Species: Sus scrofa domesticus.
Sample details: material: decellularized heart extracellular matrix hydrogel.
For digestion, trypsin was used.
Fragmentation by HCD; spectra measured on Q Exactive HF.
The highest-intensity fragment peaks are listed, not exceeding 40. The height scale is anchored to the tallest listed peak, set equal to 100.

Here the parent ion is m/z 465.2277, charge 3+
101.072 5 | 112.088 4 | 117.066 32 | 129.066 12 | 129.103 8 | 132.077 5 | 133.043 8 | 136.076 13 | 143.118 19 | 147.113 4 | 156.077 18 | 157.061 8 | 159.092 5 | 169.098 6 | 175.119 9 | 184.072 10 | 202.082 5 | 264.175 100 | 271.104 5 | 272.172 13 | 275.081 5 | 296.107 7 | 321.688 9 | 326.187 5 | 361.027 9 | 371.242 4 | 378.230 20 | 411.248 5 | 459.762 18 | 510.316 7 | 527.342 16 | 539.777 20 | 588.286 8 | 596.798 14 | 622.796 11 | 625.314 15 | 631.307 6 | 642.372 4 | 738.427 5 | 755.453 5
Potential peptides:
- (+57.02)-SGNC(+57.02)YLDVRPR (prob. 90%)
Mods: carbamidomethylation on the N-terminus and carbamidomethylation on C4
Formula: C57H92N20O19S
Theoretical neutral mass: 1392.6568 Da
Error: +3.2 ppm
Cleavages seen: 9 of 10
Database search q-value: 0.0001
Measured neutral mass: 1392.661 Da
Marked peaks: 112.088 Imm-R-NH3 | 117.066 a1 | 133.043 Imm-C(cam) | 136.076 Imm-Y | 175.119 y1 | 184.072 b2-H2O | 202.082 b2 | 264.175 y4++ | 272.172 y2 | 275.081 internal NC(+57.02) | 321.688 y5++ | 378.230 y6++ | 411.248 y3-NH3 | 459.762 y7++ | 510.316 y4-NH3 | 527.342 y4 | 539.777 y8++ | 588.286 y9-NH3++ | 596.798 y9++ | 625.314 y10++ | 642.372 y5 | 738.427 y6-NH3 | 755.453 y6